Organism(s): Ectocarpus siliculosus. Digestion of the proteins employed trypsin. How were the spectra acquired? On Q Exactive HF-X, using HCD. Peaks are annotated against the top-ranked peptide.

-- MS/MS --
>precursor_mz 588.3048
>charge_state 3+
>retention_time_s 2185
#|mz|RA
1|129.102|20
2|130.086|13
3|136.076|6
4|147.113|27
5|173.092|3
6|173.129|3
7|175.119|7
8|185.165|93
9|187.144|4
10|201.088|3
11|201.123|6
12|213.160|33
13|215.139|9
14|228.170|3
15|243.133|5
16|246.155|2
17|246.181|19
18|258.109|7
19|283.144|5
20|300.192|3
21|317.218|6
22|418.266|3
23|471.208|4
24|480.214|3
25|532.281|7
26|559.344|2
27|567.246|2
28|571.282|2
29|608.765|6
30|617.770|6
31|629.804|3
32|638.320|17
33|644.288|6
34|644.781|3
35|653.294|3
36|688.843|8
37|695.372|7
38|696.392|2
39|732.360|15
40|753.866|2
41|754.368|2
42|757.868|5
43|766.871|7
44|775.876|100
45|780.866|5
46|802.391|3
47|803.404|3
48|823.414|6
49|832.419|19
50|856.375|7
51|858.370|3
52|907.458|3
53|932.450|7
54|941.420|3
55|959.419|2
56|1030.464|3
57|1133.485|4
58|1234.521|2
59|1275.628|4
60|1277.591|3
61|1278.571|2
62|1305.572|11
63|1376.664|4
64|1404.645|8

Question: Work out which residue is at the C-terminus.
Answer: Lysine, symbol K.

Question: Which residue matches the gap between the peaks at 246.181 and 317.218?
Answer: Measured gap 71.037 versus residue mass 71.037: a match to alanine (A).

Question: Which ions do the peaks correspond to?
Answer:
y1-H2O: 129.102
y1-NH3: 130.086
immonium Y: 136.076
y1: 147.113
int. TA: 173.092
a2: 185.165
y4-NH3²⁺: 201.123
b2: 213.160
y2-H2O: 228.170
y2: 246.181
b3: 300.192
y3: 317.218
y4: 418.266
y9²⁺: 532.281
y11-NH3²⁺: 629.804
y11²⁺: 638.320
y12²⁺: 688.843
y6: 695.372
y13²⁺: 732.360
y14-H2O²⁺: 766.871
y14²⁺: 775.876
y15-H2O²⁺: 823.414
y15²⁺: 832.419
y8: 907.458
y11: 1275.628

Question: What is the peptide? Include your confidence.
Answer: VLSSTPDRPDYNTAVK
Estimated confidence: 99%
Next best: none

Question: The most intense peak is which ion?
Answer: m/z 775.876 is y14²⁺: the last 14 residues (SSTPDRPDYNTAVK), charge 2+.